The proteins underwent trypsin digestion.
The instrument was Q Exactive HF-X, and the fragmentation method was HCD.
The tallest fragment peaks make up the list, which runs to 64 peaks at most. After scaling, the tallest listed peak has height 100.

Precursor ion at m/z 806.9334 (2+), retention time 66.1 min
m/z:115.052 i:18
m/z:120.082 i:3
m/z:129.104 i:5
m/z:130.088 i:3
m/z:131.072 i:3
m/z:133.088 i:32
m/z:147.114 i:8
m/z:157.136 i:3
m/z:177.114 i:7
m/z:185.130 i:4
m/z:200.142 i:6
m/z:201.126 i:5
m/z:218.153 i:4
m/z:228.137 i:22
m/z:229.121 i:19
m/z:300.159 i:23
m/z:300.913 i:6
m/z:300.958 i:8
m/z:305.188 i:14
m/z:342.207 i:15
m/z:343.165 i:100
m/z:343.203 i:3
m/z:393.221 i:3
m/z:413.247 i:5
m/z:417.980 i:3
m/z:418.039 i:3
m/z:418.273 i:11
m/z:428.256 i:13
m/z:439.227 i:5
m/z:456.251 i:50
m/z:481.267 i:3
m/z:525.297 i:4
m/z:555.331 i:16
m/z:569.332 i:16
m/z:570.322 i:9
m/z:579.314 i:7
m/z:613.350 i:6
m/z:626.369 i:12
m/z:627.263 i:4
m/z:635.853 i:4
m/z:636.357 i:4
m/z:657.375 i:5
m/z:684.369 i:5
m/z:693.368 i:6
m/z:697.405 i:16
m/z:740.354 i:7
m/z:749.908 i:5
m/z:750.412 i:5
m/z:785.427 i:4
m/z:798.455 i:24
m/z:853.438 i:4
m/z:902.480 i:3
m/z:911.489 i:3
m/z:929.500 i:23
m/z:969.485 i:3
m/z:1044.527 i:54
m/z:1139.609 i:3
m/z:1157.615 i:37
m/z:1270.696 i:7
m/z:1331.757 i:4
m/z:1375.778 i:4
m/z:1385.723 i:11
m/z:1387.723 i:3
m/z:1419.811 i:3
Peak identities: 147.114 -> y1; 218.153 -> y2; 305.188 -> y3; 418.273 -> y4; 555.331 -> y5; 626.369 -> y6; 697.405 -> y7; 798.455 -> y8; 929.500 -> y9; 1044.527 -> y10; 1157.615 -> y11; 579.314 -> y11++; 1270.696 -> y12; 635.853 -> y12++; 1385.723 -> y13; 693.368 -> y13++; 749.908 -> y14++; 115.052 -> b1; 228.137 -> b2; 343.165 -> b3; 456.251 -> b4; 569.332 -> b5; 684.369 -> b6; 129.104 -> y1-H2O; 130.088 -> y1-NH3; 201.126 -> y2-NH3; 911.489 -> y9-H2O; 1139.609 -> y11-H2O; 969.485 -> b9-H2O; 200.142 -> a2; 428.256 -> a4; 229.121 -> int ID; 342.207 -> int IDL; 636.357 -> y12++ isotope; 750.412 -> y14++ isotope
Peptide call: [+43.0058]-AIDLLDMTAAHLSAK
Estimated confidence: 90%
Close rivals: none close
Modified residues: carbamylation on the N-terminus | Chemical formula: C69H117N19O23S | Calculated mass: 1611.8290 Da | Mass error: +14.4 ppm | Share of listed intensity explained: 76% | Bond coverage: 14 of 14 | Residues the ladder does not order: none